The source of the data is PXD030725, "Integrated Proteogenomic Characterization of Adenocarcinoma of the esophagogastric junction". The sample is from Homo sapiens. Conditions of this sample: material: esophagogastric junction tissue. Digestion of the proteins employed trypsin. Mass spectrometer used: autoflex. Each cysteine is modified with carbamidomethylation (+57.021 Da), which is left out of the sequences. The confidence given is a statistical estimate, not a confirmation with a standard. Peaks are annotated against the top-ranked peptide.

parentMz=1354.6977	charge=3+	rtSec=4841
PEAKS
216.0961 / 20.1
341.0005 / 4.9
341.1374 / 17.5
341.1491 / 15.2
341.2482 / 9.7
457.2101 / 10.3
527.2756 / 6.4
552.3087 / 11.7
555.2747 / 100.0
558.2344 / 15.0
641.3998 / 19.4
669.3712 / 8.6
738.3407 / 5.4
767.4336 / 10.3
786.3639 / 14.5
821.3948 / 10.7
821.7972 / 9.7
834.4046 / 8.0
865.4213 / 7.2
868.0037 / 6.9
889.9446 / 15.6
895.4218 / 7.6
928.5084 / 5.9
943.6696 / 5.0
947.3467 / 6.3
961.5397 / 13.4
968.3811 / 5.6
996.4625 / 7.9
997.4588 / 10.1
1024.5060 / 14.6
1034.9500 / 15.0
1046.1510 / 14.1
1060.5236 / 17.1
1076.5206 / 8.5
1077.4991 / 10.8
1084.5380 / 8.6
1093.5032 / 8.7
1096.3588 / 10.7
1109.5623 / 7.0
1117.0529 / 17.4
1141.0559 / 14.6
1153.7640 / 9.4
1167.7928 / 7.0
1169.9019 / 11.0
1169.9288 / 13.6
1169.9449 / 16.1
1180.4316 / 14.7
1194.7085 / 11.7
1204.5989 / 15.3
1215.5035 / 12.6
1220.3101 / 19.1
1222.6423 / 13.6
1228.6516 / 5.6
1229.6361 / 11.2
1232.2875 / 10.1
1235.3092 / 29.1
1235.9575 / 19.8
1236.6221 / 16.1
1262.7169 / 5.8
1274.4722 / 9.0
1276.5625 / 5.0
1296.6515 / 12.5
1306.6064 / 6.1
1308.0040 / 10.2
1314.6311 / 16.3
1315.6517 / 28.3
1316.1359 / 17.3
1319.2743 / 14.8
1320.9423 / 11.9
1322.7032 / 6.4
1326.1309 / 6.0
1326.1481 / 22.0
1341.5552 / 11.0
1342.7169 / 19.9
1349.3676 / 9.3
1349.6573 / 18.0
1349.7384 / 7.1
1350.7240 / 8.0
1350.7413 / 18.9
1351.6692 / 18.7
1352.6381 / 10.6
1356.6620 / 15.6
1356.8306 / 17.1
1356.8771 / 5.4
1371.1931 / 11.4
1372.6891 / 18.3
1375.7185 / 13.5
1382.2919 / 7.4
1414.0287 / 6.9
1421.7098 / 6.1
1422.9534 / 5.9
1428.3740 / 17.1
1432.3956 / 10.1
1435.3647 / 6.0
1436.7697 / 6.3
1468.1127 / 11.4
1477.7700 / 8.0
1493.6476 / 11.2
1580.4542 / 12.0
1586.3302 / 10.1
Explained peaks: b5 (555.2747), y34+++ (1235.3092), y24++ (1314.6311), b11-H2O (1204.5989), b3-H2O (341.1491), b11 (1222.6423), y25++ (1371.1931), y15++ (821.3948), b9 (996.4625), b8 (895.4218), b10 (1109.5623)
Suggested sequence: (+42.01)-TSQPVPNETIIVLPSNVINFSQAEKPEPTNQGQDSLK
Confidence: 0.60
Measured neutral mass: 4061.071 Da